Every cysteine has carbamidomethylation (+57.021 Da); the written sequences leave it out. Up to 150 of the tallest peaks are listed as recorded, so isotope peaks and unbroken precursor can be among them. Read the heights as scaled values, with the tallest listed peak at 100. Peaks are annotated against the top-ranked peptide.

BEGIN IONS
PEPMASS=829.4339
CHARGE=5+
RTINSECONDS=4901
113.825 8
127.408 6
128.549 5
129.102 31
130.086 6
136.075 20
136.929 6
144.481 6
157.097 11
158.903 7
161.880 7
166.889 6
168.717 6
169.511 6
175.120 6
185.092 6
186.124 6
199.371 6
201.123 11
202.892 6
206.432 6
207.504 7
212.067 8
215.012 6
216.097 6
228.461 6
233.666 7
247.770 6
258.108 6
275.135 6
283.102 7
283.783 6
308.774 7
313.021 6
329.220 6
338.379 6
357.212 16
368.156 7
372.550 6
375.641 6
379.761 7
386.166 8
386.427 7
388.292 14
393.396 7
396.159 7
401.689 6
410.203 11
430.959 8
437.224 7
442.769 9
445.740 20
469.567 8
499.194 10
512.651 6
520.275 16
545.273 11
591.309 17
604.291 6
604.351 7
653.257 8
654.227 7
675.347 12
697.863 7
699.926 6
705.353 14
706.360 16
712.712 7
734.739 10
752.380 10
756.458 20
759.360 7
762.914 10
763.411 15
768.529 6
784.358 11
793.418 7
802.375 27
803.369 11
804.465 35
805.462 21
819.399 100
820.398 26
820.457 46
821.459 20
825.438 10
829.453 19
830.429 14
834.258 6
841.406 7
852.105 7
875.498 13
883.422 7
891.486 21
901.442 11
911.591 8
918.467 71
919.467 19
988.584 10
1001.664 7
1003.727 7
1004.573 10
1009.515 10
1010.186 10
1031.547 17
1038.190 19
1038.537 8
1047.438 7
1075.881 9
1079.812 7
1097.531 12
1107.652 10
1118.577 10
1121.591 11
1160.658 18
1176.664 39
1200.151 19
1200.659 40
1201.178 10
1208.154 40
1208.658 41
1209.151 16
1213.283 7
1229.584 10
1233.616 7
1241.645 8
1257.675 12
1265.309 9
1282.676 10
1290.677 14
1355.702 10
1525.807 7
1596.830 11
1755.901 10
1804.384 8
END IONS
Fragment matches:
m/z 388.292: y_3
m/z 820.457: y_7
m/z 891.486: y_8
m/z 1004.573: y_9
m/z 1176.664: y_11
m/z 1208.154: y_22++
m/z 1038.190: y_29+++
m/z 1075.881: y_30+++
m/z 357.212: b_3
m/z 520.275: b_4
m/z 591.309: b_5
m/z 705.353: b_6
m/z 819.399: b_7
m/z 410.203: b_7++
m/z 918.467: b_8
m/z 1031.547: b_9
m/z 1118.577: b_10
m/z 129.102: y_1-H2O
m/z 130.086: y_1-NH3
m/z 756.458: y_7-CH4SO
m/z 802.375: b_7-NH3
m/z 401.689: b_7-NH3++
m/z 901.442: b_8-NH3
m/z 329.220: a_3
m/z 216.097: GGT internal
m/z 396.159: TMY internal
m/z 136.075: imm Y
m/z 820.398: b_7 iso1
m/z 821.459: y_7 iso1
m/z 919.467: b_8 iso1
m/z 1208.658: y_22++ iso1
m/z 1209.151: y_22++ iso2
Possible peptides:
* KDLYANNVLSGGTTMYPGIADRMQKEITALAPSTM[Oxidation]KIK | 0.45
* KDLYANNVLSGGTTMYPGIADRM[Oxidation]QKEITALAPSTMKIK | 0.35
* KDLYANNVLSGGTTM[Oxidation]YPGIADRMQKEITALAPSTMKIK | 0.10
Too few site-determining ions to place the modification firmly.
Precursor neutral mass: 4142.133 Da

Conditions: Sample source (organism): Homo sapiens. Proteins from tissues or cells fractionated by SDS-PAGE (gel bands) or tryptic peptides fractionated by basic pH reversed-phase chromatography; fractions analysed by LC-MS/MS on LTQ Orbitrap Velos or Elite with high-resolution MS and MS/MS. The sample: clinical group: histologically normal; time: adult; material: gallbladder; extract: basic reversed-phase peptide fractionation; method: basic reversed-phase fractionation, LTQ Orbitrap Elite; fraction: 06. Digestion enzyme: trypsin. The method of fragmentation was HCD.